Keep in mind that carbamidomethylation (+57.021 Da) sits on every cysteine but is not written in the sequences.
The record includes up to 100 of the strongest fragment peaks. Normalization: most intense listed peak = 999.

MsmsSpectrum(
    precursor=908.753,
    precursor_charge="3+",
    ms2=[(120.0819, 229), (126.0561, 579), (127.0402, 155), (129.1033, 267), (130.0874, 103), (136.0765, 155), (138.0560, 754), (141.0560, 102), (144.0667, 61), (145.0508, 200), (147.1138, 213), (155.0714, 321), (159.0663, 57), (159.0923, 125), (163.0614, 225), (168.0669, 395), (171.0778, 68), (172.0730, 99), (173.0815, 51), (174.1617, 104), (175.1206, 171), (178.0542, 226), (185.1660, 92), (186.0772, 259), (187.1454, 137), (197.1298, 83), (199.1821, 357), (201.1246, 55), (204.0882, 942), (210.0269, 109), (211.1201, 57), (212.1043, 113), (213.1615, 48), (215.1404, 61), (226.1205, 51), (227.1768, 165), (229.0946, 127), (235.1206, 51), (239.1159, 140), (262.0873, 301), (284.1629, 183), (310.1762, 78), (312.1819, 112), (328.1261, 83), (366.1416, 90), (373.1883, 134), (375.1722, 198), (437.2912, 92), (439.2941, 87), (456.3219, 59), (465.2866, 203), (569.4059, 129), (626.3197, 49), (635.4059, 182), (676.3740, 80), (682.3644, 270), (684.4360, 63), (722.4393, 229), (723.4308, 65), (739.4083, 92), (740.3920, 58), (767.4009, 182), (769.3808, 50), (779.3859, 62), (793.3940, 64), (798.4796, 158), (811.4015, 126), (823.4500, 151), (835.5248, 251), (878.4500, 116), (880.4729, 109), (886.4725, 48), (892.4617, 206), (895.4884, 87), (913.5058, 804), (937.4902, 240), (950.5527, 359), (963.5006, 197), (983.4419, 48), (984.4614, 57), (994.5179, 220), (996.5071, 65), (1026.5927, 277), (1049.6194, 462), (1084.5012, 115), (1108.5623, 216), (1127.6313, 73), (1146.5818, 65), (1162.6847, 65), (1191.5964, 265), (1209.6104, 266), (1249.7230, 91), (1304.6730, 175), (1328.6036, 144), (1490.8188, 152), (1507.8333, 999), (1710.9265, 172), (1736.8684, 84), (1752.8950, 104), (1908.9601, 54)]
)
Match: N(+1216.42)GSSIVDLSPLIHR, 90%
Modified residues: an N-glycan of composition HexNAc2Hex5 on N1; Molecular formula: C111H186N22O56; Matched intensity: 32%; Bonds covered: 8 of 13; Source protein: Cation-independent mannose-6-phosphate receptor (IGF2R, P11717); Protein positions: 1656-1669
Explained peaks:
138.06 HexNAc fragment oxonium
144.07 HexNAc fragment oxonium
168.07 HexNAc-2H2O oxonium
172.07 b2+
175.12 y1+
186.08 HexNAc-H2O oxonium
204.09 HexNAc oxonium
312.18 y2+
328.13 b4-H2O+
366.14 HexHexNAc oxonium
635.41 y5+
722.44 y6+
769.38 b8-NH3+
835.52 y7+
950.55 y8+
1049.62 y9+
1507.83 Y0+
1710.93 Y1+

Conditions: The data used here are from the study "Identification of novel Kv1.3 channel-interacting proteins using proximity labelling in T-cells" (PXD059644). The specimen is from Homo sapiens. Recorded for this sample: strain: Jurkat clone E6-1; material: cells; medium: RPMI-1640 with 10% FBS. Peptides were produced with trypsin as the protease. Spectra were acquired on Q Exactive. Fragment m/z values are singly charged equivalents where a charge could be assigned, and as recorded otherwise.